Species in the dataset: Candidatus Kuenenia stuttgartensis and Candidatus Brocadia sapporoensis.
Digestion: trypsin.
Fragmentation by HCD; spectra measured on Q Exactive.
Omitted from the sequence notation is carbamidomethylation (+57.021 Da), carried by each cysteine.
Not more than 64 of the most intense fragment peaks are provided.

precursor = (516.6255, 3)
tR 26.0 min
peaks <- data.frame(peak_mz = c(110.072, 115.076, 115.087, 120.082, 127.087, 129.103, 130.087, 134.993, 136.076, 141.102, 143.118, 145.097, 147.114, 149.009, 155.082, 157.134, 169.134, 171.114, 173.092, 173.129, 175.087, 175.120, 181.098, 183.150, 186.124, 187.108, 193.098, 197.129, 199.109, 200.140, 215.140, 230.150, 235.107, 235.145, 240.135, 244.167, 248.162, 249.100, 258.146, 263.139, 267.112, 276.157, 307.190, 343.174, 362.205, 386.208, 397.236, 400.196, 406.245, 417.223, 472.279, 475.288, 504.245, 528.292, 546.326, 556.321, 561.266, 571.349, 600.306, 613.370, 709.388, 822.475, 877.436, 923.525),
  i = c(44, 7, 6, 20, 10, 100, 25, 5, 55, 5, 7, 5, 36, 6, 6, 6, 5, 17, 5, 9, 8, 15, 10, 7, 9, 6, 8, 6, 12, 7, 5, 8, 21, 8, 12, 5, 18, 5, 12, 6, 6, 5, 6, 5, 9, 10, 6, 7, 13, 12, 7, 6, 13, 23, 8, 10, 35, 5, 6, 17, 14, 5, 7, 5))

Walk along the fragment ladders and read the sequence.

A precursor at m/z 516.6255 with charge 3+ means a neutral mass of 1546.855 Da.

The y series is read from the C-terminus and starts from water plus a proton (19.018):
y1 147.114: +128.096 = K
y2 248.162: +101.048 = T
y3 362.205: +114.043 = N
y4 475.288: +113.083 = L/I
y5 546.326: +71.038 = A
y6 709.388: +163.062 = Y
y7 822.475: +113.087 = L/I
y8 923.525: +101.050 = T
Last y ion to whole peptide (MH+): 624.34 = an unassigned stretch

b series, read from the N-terminus, beginning at a proton (1.007):
b? 343.174: +342.167 = maybe R + W; order not shown
b? 400.196: +57.022 = G
b? 528.292: +128.096 = K

From b 528.292, y 923.525 and the neutral mass: 97.05 = P

So far the sequence reads <gap 342.167>GKPTLYALNTK, with masses in place of the unread parts. Read L as L or I.

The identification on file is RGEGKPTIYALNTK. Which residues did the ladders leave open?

342.167 Da is RGE, whose residues add up to 342.165.
Whole peptide: calculated 1546.847 Da, measured 1546.855.

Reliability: 99%
What each peak is: y1-H2O (129.103), imm(Y) (136.076), y1 (147.114), y1-NH3 (130.087), b5 (528.292), y2 (248.162), y6 (709.388), y3 (362.205), y2-H2O (230.150), y5 (546.326), b4 (400.196), y4 (475.288), b3 (343.174), y7 (822.475), y8 (923.525), y3-NH3 2+ (173.092)